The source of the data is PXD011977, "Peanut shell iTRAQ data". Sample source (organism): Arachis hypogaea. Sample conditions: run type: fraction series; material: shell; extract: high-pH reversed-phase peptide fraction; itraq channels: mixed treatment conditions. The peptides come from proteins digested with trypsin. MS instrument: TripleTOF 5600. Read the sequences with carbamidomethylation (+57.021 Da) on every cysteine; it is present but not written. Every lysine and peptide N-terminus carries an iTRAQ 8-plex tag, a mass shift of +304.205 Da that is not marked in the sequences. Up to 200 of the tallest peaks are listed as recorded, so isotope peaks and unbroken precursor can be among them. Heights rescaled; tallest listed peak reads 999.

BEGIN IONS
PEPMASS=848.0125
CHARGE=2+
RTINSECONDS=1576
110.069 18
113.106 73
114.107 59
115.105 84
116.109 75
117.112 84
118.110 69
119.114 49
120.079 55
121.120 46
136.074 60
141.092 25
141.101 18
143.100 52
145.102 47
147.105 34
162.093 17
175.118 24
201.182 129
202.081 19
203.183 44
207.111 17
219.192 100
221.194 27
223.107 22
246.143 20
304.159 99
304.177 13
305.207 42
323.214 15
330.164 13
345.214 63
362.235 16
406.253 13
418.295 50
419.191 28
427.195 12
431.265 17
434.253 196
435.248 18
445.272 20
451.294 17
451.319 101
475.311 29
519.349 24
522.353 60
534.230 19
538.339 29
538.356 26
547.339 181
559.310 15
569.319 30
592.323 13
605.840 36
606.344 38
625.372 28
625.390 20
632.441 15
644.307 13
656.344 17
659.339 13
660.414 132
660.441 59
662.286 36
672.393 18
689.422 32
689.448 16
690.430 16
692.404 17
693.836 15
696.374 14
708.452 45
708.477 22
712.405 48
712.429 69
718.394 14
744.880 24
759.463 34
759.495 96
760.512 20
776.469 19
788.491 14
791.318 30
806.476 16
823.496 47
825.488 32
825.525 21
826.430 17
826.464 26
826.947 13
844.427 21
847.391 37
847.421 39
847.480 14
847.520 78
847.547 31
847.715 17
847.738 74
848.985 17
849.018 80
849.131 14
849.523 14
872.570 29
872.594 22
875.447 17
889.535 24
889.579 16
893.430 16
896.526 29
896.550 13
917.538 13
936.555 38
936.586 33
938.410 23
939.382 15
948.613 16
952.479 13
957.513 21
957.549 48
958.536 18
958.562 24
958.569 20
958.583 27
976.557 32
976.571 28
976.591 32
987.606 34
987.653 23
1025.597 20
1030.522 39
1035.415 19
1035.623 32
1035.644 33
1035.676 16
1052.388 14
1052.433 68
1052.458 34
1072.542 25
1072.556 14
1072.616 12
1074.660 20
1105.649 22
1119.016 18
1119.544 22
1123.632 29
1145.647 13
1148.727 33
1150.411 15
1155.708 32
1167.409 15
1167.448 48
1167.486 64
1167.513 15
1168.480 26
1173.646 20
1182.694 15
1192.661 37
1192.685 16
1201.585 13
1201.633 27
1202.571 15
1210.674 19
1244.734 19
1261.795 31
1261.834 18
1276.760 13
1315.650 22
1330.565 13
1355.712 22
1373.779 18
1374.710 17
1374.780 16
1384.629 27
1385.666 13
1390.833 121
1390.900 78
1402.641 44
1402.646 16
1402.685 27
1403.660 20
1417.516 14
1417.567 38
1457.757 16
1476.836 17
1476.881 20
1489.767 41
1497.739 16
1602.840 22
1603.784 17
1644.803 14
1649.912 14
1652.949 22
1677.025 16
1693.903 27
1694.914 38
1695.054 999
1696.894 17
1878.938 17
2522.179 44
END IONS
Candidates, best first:
* EIIVIDSVAK (very high, 99%)
PTMs: only the fixed ones; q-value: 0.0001; Order not fixed by the main ion series: S7-V8
Peak labels: 451.319 (y1), 522.353 (y2), 708.452 (y4), 823.496 (y5), 936.555 (y6), 1035.644 (y7), 1148.727 (y8), 1261.795 (y9), 434.253 (b1), 547.339 (b2), 660.414 (b3), 759.495 (b4), 872.570 (b5), 987.606 (b6), 1244.734 (b9), 1155.708 (b8-H2O), 406.253 (a1), 519.349 (a2), 1695.054 (parent), 113.106 (reporter), 114.107 (reporter), 115.105 (reporter), 116.109 (reporter), 117.112 (reporter), 118.110 (reporter), 119.114 (reporter), 121.120 (reporter)